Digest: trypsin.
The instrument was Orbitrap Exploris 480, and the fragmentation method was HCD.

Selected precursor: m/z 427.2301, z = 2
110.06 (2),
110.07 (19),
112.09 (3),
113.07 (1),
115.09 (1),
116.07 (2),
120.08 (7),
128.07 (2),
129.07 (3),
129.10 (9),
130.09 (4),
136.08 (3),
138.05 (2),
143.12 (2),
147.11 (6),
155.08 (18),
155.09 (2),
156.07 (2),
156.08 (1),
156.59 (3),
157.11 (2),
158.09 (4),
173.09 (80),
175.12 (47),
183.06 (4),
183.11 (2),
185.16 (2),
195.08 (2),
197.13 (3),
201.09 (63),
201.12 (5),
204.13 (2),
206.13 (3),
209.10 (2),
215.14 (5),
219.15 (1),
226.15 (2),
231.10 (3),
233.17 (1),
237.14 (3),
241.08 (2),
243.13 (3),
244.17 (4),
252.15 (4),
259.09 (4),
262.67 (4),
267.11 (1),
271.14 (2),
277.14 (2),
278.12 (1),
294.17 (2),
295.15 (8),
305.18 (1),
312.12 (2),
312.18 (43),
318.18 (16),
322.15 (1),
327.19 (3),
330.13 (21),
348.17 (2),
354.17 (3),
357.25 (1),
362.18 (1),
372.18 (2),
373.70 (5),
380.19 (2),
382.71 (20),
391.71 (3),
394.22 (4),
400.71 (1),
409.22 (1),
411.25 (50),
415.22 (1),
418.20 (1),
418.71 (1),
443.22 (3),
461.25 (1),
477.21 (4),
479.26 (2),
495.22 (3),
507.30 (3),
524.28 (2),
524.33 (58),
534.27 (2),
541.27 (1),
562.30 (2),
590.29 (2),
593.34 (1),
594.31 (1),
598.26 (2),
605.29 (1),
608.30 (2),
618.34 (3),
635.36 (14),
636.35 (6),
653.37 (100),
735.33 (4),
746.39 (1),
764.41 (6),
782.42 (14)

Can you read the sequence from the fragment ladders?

In neutral form, the 2+ precursor at m/z 427.2301 has a mass of 852.446 Da.

The y ions, taken from the C-terminus, build up from water plus a proton (19.018):
y1 175.12: +156.10 = R
y2 312.18: +137.06 = H
y3 411.25: +99.07 = V
y4 524.33: +113.08 = L/I
y5 653.37: +129.04 = E
y6 782.42: +129.05 = E
What remains between the final y ion and the whole peptide (MH+)? 71.03 = A

Beginning at a proton (1.007), read the b ions from the N-terminus:
b2 201.09: +200.08 = possibly A + E
b3 330.13: +129.04 = E
b4 443.22: +113.09 = L/I
The whole peptide (MH+ - H2O) lies 392.22 above the last b ion, matching a gap of unknown composition

The assignment is AEELVHR, and calculation gives its mass as 852.445 Da. The mass differences alone cannot distinguish L from I.

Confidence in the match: 99%
Labelled peaks: y1 +R at 175.12 | y2 +H at 312.18 | y3 +V at 411.25 | y4 +L at 524.33 | y4++ at 262.67 | y5 +E at 653.37 | y5++ at 327.19 | y6 +E at 782.42 | y6++ at 391.71 | b2 +AE at 201.09 | b3 +E at 330.13 | b4 +L at 443.22 | y1-H2O at 157.11 | y1-NH3 at 158.09 | y2-H2O at 294.17 | y2-NH3 at 295.15 | y3-NH3 at 394.22 | y4-NH3 at 507.30 | y5-H2O at 635.36 | y5-H2O++ at 318.18 | y6-H2O at 764.41 | y6-H2O++ at 382.71 | b3-H2O at 312.12 | a2 at 173.09 | a4 at 415.22 | internal EL-CO at 215.14 | internal EE-CO at 231.10 | internal VH at 237.14 | internal EE-H2O at 241.08 | internal EL at 243.13 | internal EE at 259.09 | internal EEL-H2O at 354.17 | internal EEL at 372.18 | internal ELVH at 479.26 | immonium H at 110.07 | immonium R-NH3 at 112.09